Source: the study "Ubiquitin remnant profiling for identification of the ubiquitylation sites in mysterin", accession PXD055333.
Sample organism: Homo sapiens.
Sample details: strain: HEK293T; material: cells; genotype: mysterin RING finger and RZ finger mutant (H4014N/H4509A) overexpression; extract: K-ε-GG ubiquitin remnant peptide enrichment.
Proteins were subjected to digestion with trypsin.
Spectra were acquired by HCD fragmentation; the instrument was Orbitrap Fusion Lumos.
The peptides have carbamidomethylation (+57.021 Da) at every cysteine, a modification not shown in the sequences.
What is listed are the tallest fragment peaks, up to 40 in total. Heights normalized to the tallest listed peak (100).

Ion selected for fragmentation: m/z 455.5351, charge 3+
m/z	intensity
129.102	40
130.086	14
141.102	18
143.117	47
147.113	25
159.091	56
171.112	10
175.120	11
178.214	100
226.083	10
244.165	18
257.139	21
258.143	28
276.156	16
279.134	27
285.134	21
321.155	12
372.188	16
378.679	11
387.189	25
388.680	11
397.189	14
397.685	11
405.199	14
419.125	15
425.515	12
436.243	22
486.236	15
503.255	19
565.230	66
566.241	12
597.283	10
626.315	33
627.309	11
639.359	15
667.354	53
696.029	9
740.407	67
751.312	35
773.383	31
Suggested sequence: K(+114.04)ENQWCEEK
Confidence: 0.99
Formula: C56H85N17O21S
Calculated mass: 1363.5827 Da
Precursor mass error: +0.6 ppm
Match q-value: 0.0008
Protein: S-phase kinase-associated protein 1 (SKP1, P63208)
Explained peaks:
y1-H2O: 129.102
y1-NH3: 130.086
y1: 147.113
immonium W: 159.091
y2-H2O: 258.143
y2: 276.156
b2: 372.188
y3-H2O: 387.189
y3: 405.199
internal CEE: 419.125
b3: 486.236
y4: 565.230
y5: 751.312